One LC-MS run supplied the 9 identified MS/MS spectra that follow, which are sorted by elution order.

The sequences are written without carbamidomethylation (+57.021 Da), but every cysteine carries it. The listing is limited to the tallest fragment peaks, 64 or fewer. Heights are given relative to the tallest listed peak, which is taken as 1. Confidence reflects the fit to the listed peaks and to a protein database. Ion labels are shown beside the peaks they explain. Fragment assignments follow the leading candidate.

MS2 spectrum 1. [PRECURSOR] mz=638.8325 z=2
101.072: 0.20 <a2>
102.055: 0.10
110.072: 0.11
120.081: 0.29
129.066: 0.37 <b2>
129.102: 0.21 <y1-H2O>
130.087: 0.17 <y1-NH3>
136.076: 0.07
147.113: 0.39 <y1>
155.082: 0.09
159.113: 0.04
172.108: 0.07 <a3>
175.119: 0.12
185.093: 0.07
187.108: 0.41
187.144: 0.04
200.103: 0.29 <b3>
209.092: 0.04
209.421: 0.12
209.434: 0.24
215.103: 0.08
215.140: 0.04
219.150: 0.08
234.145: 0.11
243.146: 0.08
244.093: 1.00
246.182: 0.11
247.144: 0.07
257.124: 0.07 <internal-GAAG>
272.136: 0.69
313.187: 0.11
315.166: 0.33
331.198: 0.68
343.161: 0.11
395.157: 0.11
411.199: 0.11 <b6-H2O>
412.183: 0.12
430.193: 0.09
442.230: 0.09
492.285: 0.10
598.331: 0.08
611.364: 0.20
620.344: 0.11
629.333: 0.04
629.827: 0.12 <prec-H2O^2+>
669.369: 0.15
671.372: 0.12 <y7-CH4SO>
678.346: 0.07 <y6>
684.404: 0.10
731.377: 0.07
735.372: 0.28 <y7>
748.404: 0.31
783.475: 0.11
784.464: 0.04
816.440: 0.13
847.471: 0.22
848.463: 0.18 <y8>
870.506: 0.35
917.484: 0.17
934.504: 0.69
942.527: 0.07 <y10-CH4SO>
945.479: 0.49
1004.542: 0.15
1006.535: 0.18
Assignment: AGAAGTIGVDM(+15.99)VAK (firm)
Modifications: oxidation on M11
Calculated monoisotopic mass: 1275.6493 Da
Bonds covered: 6 of 13
Protein match: Probable extra-cytoplasmic solute receptor (H16_A1396, Q0KBT9)
Organism: Cupriavidus necator
Measured neutral mass: 1275.650 Da

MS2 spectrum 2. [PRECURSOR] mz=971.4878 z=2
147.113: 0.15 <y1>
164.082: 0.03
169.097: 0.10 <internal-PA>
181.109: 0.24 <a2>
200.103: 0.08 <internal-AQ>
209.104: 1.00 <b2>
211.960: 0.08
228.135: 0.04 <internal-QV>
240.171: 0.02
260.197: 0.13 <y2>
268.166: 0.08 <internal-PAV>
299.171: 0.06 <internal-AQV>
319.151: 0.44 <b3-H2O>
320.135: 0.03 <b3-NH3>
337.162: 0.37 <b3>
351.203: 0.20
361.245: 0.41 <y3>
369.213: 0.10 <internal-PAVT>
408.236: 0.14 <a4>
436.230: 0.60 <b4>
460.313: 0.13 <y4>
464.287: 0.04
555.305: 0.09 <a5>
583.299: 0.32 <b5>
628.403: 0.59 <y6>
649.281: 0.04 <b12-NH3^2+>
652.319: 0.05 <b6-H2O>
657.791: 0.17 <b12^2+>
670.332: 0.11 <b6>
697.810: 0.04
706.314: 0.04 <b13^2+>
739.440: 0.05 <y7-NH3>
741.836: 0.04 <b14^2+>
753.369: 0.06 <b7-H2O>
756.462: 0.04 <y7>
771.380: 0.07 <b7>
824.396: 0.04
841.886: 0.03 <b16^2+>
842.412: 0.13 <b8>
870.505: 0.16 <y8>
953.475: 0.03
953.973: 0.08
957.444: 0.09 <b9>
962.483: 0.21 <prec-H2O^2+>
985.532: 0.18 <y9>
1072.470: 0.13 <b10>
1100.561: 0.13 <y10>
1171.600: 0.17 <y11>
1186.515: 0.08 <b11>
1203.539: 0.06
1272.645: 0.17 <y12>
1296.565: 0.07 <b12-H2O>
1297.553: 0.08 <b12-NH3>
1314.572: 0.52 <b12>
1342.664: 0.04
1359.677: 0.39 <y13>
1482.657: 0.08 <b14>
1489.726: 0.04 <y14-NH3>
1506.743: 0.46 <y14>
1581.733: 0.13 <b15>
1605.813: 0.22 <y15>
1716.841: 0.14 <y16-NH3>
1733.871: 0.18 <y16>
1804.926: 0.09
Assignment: HAQVFSTADDNQPAVTIK (firm)
Modifications: none
Calculated monoisotopic mass: 1940.9592 Da
Bonds covered: 16 of 17
Protein match: Chaperone protein DnaK (dnaK, Q0K757)
Organism: Cupriavidus necator
Measured neutral mass: 1940.961 Da

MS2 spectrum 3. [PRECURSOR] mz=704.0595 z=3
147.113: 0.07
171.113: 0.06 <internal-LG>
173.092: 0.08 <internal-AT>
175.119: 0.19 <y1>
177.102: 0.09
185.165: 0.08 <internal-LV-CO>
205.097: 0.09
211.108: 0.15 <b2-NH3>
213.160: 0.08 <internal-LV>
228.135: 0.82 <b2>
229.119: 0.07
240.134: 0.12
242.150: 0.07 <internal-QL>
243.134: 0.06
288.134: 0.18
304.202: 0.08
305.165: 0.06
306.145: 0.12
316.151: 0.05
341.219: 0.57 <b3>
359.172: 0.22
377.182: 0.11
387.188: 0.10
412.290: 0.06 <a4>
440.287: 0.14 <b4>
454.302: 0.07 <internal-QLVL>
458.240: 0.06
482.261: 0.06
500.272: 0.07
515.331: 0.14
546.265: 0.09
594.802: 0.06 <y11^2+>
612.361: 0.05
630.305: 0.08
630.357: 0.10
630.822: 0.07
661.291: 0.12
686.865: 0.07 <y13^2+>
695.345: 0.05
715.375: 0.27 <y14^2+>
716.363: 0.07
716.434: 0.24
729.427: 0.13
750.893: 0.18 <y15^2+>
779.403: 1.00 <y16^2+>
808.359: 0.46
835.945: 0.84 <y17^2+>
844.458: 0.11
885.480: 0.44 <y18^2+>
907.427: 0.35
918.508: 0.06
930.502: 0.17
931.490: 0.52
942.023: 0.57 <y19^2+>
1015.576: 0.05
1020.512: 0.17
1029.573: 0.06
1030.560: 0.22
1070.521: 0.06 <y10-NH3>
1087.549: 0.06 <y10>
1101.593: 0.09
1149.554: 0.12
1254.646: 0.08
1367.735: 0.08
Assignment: VQLVLGAGIATPSGVATRDER (firm)
Modifications: none
Calculated monoisotopic mass: 2109.1542 Da
Bonds covered: 10 of 20
Protein match: Alpha-2-macroglobulin (H16_A3676, Q0K5I8)
Organism: Cupriavidus necator
Measured neutral mass: 2109.157 Da
Likely co-fragmented peptide: ASVELVFDNAEGR/2 at m/z 703.85, with b4 = 387.188, b5 = 500.272, y5 = 546.265, y6 = 661.291, y7 = 808.359, y8 = 907.427, y9 = 1020.512, y10 = 1149.554

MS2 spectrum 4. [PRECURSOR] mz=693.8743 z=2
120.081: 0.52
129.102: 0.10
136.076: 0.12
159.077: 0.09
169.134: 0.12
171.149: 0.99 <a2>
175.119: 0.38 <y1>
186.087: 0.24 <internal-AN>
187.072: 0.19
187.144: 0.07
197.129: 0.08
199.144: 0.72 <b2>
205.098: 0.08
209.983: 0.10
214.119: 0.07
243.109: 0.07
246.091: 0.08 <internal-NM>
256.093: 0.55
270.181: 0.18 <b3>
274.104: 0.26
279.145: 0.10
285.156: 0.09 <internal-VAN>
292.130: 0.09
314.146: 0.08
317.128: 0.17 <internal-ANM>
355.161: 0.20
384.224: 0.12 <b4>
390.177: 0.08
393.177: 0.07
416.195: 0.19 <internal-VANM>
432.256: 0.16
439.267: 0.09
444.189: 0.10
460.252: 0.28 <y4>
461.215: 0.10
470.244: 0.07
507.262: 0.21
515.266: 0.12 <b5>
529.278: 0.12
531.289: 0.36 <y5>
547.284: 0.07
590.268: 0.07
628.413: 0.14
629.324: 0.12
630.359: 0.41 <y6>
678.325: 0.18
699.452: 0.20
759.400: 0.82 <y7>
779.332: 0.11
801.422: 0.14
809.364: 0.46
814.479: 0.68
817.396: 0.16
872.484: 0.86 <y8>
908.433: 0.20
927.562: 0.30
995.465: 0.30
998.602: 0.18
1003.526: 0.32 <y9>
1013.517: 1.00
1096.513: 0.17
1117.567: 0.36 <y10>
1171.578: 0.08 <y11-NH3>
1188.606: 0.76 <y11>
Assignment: VVANMLEVAGVER (firm)
Modifications: none
Calculated monoisotopic mass: 1385.7337 Da
Bonds covered: 9 of 12
Protein match: Ribose-phosphate pyrophosphokinase (prsA, Q0KEP8)
Organism: Cupriavidus necator
Measured neutral mass: 1385.734 Da
Likely co-fragmented peptide: SGFTSVMMDGSLR/2 at m/z 694.32, with b3 = 292.130, b4 = 393.177, y4 = 432.256, y5 = 547.284, y6 = 678.325, y7 = 809.364, y8 = 908.433, y9 = 995.465, y10 = 1096.513

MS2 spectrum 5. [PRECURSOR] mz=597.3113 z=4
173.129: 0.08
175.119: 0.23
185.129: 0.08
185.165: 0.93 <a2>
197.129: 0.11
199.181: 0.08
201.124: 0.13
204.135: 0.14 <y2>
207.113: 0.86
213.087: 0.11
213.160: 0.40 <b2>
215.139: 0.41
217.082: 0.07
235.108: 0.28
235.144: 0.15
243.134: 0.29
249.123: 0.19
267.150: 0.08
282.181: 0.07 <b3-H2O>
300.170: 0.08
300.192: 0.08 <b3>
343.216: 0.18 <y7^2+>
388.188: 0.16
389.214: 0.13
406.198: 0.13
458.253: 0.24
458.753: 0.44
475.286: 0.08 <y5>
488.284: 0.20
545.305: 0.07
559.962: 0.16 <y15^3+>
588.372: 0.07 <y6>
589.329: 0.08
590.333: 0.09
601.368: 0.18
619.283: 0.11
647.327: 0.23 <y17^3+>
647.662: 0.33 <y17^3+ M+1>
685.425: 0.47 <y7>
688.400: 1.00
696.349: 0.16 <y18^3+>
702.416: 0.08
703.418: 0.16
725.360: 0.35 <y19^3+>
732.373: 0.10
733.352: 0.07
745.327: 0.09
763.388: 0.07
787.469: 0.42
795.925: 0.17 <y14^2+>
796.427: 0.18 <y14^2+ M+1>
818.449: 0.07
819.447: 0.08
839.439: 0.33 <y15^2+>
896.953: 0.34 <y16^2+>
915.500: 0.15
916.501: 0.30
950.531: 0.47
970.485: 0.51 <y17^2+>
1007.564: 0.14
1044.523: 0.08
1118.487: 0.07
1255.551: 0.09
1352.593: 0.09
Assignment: VLSFFDSPWRAEEHPLASLGK (firm)
Modifications: none
Calculated monoisotopic mass: 2385.2117 Da
Bonds covered: 10 of 20
Protein match: 3-hydroxyisobutyryl-CoA hydrolase (H16_A2291, Q0K9D4)
Organism: Cupriavidus necator
Measured neutral mass: 2385.216 Da

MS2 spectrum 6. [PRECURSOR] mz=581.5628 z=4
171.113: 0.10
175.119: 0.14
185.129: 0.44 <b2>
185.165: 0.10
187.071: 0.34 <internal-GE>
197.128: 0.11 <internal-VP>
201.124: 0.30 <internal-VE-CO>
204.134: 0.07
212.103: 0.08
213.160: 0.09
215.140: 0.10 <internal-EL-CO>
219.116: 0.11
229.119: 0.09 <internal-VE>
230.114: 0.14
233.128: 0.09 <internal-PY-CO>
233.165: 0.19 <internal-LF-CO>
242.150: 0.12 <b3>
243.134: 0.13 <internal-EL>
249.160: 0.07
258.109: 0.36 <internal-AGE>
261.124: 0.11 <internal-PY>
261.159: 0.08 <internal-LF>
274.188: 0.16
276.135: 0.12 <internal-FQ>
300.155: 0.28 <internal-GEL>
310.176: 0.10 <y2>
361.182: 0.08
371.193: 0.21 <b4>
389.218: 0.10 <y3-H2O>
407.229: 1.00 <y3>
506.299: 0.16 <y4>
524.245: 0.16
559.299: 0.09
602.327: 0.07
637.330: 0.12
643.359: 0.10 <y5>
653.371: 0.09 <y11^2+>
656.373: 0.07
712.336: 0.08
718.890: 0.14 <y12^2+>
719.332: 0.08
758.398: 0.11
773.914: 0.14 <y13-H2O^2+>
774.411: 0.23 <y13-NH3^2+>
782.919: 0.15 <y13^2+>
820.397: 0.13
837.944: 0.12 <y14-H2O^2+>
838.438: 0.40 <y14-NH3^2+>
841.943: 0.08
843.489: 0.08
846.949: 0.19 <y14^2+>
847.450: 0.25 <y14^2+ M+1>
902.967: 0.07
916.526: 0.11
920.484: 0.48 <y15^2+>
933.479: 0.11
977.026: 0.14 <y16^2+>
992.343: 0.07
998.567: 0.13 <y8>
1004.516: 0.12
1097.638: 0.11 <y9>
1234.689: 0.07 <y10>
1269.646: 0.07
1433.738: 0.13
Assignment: IAGELFQQMAHVELLHVPYK (firm)
Modifications: none
Calculated monoisotopic mass: 2322.2195 Da
Bonds covered: 15 of 19
Protein match: Probable extra-cytoplasmic solute receptor (H16_B0066, Q0K552)
Organism: Cupriavidus necator
Measured neutral mass: 2322.222 Da

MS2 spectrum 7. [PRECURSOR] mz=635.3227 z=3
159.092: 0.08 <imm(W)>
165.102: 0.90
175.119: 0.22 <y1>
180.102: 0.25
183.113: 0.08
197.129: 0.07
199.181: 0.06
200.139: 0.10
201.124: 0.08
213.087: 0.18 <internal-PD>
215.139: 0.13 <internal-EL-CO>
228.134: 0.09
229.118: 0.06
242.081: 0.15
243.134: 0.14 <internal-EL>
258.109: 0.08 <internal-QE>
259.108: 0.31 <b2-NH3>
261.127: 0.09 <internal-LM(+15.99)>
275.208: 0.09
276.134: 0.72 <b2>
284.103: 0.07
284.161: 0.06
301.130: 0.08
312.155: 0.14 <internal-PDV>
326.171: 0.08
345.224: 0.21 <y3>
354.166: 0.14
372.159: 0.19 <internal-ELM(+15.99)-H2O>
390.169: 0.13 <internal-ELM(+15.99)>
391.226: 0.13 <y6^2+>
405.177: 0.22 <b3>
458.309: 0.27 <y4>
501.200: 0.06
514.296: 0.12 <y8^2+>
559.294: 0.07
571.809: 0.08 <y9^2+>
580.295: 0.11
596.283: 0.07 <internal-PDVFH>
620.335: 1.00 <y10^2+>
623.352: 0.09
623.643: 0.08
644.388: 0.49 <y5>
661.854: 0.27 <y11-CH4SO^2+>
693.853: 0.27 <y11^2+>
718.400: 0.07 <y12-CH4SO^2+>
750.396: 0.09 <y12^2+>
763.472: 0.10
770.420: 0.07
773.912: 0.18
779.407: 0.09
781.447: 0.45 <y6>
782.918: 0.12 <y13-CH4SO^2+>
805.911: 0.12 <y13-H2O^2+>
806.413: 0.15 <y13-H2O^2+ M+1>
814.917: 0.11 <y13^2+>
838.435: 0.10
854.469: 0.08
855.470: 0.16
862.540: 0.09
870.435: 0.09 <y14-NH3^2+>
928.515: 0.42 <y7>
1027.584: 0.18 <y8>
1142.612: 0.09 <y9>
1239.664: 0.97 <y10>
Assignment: FQELM(+15.99)PDVFHWLGIR (firm)
Modifications: oxidation on M5
Calculated monoisotopic mass: 1902.9451 Da
Bonds covered: 12 of 14
Protein match: GTP cyclohydrolase (H16_B1597, Q0K0U2)
Organism: Cupriavidus necator
Measured neutral mass: 1902.946 Da

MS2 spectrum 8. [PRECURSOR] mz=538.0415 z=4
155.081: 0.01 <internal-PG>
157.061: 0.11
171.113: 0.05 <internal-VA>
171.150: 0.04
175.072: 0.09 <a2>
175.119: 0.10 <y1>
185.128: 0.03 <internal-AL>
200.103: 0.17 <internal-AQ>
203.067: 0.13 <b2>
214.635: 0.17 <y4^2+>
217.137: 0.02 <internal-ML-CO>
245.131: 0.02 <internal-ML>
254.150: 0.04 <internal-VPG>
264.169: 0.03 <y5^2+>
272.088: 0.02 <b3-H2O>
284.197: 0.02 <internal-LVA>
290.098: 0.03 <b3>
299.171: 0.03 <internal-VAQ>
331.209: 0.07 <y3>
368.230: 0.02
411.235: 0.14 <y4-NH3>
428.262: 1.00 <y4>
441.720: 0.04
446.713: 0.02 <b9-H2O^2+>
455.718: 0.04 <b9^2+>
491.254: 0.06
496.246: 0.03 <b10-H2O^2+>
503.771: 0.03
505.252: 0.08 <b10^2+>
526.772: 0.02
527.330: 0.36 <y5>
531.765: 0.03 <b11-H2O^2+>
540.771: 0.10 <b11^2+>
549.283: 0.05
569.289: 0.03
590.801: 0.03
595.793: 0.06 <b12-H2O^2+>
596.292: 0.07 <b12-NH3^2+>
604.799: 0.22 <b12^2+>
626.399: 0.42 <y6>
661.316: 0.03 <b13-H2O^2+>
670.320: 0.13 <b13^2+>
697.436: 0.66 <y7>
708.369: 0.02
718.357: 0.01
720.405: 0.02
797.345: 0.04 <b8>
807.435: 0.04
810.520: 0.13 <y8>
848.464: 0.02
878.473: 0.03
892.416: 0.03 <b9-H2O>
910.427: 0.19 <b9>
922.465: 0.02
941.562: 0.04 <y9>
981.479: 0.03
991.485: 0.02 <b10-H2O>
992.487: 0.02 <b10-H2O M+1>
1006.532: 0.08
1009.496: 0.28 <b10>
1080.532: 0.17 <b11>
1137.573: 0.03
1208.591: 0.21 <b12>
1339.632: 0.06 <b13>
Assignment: SDSAALHDLVAQMLAVVPGVR (firm)
Modifications: none
Calculated monoisotopic mass: 2148.1361 Da
Bonds covered: 14 of 20
Protein match: Carbamoyl dehydratase HypE (hypE, P31905)
Organism: Cupriavidus necator
Measured neutral mass: 2148.137 Da

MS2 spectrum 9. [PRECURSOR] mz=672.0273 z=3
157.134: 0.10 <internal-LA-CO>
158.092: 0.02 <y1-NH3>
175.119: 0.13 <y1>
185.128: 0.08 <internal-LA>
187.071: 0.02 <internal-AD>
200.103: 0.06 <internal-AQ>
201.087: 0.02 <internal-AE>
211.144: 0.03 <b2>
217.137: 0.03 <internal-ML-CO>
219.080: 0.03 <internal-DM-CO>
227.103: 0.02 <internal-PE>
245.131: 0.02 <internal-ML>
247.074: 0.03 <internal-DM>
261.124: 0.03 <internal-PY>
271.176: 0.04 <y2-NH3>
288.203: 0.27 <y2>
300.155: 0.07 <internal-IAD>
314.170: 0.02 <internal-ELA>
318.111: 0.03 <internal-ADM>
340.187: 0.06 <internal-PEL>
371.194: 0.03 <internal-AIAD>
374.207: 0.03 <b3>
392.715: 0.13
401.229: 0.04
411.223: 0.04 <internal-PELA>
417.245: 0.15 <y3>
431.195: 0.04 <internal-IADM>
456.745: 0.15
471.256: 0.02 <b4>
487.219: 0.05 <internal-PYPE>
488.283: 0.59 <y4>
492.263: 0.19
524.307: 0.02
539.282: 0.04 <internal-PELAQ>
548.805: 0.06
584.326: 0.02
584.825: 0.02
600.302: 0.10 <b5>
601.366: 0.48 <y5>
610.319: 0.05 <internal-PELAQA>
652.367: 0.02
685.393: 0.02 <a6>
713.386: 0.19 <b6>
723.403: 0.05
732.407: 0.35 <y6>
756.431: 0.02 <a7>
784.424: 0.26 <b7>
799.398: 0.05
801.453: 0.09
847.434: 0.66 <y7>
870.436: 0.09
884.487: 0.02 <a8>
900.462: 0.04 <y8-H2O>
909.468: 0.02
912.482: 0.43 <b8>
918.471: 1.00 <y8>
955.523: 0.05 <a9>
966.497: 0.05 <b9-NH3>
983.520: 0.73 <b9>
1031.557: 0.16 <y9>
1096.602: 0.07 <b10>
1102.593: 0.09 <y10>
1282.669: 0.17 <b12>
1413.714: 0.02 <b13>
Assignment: LPYPELAQAIADMLAELR (firm)
Modifications: none
Calculated monoisotopic mass: 2013.0605 Da
Bonds covered: 16 of 17
Protein match: Delta(1)-pyrroline-2-carboxylate reductase family protein (H16_A3673, Q0K5J1)
Organism: Cupriavidus necator
Measured neutral mass: 2013.060 Da

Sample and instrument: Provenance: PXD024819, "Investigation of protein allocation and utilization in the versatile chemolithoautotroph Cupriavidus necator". Sample source (organism): Cupriavidus necator H16. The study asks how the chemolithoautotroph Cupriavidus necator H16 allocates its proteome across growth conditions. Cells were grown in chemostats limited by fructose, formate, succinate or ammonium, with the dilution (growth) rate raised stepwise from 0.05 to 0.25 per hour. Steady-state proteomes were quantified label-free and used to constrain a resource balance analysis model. Experimental condition: strain: H16 (DSM 428); genome: GCA_000009285.2; material: whole cells; setting: chemostat steady state; medium: minimal medium, ammonium limitation (fructose carbon source); dilution rate: 0.25 per hour. Cleaved with trypsin. Peptides were fragmented with HCD and the spectra were recorded on Q Exactive HF.